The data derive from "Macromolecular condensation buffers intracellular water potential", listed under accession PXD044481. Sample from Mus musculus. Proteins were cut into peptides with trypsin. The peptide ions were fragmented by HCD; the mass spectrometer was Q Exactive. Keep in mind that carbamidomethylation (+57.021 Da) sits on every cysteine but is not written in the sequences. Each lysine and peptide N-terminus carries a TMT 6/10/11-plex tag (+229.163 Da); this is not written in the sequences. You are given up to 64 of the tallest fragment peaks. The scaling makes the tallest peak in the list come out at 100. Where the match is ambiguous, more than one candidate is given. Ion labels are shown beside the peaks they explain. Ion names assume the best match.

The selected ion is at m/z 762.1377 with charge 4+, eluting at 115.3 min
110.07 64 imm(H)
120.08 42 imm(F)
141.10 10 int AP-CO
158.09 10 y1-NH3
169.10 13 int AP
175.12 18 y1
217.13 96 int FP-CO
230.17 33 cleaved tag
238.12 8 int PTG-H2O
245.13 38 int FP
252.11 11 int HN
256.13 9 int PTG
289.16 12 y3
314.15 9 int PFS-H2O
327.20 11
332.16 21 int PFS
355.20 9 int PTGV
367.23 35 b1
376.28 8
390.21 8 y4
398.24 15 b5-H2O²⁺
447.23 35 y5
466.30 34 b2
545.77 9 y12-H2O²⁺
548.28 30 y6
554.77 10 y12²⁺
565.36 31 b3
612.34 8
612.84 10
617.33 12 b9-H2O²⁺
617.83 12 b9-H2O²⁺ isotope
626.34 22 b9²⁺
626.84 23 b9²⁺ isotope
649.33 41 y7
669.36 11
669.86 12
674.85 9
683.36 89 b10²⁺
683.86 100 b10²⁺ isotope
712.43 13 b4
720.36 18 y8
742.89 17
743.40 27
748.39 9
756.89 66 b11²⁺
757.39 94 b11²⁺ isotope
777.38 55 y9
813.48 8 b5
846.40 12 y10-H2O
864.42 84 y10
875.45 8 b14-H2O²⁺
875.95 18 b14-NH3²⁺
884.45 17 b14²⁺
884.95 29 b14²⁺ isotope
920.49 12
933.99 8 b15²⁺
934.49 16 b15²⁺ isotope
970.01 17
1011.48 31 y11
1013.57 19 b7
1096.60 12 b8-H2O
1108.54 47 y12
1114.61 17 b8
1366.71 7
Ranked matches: {"HVVFTAETHNFPTGVAPFSGATTGTGGR": "almost certain"}
PTMs: only the fixed ones
Formula: C133[13C]4H206N37[15N]O41
Calculated mass: 3044.5307 Da
Error: -3.0 ppm
Backbone bonds with an ion: 23 of 27
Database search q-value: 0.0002
From protein: Phosphoribosylformylglycinamidine synthase (Pfas, Q5SUR0)
Residues: 303-330